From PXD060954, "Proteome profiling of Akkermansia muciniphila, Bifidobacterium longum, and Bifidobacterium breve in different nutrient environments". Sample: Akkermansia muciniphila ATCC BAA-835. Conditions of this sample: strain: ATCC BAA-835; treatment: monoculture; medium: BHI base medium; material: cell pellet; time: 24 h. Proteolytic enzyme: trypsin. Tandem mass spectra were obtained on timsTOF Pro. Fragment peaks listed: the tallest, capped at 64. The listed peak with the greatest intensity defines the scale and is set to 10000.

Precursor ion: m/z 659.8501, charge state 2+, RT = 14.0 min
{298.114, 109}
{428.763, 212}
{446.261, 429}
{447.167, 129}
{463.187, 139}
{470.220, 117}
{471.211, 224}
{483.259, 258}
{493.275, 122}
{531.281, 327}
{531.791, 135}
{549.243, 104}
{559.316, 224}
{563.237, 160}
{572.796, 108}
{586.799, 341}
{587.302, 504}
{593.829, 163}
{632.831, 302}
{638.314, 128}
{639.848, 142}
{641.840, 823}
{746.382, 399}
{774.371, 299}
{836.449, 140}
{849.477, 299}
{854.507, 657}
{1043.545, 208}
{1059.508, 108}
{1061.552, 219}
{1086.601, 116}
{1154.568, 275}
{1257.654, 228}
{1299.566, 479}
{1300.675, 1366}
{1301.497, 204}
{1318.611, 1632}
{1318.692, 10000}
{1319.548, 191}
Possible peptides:
1. KEPQGPLVDAIK and an aluminium ion in place of three protons (+23.958 Da), position not fixed by the fragments | 40%
2. anything else | 60%
Observed mass: 1317.686 Da
Peak assignments: {"y4": 470.220, "b4": 483.259, "y10^2": 531.281, "b11^2": 586.799, "y8": 836.449, "b8": 849.477, "y10-18": 1043.545, "b10": 1059.508, "y10": 1061.552, "b11-18": 1154.568, "precursor": 1318.692}